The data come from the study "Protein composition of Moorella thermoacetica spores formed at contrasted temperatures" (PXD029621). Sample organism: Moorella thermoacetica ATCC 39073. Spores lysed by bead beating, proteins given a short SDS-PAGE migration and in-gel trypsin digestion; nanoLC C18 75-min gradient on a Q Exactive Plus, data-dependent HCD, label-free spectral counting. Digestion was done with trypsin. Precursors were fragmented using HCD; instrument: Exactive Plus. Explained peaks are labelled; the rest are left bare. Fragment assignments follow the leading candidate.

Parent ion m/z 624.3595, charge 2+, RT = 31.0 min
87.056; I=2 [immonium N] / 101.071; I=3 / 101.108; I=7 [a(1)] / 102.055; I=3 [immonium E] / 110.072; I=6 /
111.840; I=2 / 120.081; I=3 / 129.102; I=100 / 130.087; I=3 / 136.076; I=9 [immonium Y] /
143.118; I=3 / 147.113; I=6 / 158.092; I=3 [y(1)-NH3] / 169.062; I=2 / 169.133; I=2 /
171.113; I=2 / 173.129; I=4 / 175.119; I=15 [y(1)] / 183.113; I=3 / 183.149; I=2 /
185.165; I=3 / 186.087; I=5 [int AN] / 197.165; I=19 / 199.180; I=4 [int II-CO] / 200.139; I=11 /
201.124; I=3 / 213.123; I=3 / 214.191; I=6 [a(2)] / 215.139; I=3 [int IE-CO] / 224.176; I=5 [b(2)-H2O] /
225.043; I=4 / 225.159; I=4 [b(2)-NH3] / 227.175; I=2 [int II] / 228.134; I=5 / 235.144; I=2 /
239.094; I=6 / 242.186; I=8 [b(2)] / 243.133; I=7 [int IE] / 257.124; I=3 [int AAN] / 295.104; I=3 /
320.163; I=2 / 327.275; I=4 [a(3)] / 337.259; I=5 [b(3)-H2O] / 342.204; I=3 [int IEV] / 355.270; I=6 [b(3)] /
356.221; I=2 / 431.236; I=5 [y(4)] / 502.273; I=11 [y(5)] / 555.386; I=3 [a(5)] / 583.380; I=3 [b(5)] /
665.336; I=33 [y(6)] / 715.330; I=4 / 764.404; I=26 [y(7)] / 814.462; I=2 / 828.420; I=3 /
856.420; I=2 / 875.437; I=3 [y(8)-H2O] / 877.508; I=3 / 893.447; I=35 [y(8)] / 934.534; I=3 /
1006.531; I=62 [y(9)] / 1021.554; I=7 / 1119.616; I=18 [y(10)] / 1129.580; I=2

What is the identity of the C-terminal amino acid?
Arginine, written R.

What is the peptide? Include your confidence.
KIIEVYAANAR, probability 99%

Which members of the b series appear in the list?
b2, b3 and b5.

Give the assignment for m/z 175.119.
You are looking at y(1) at m/z 175.119, which corresponds to the last residue (R), charge 1+.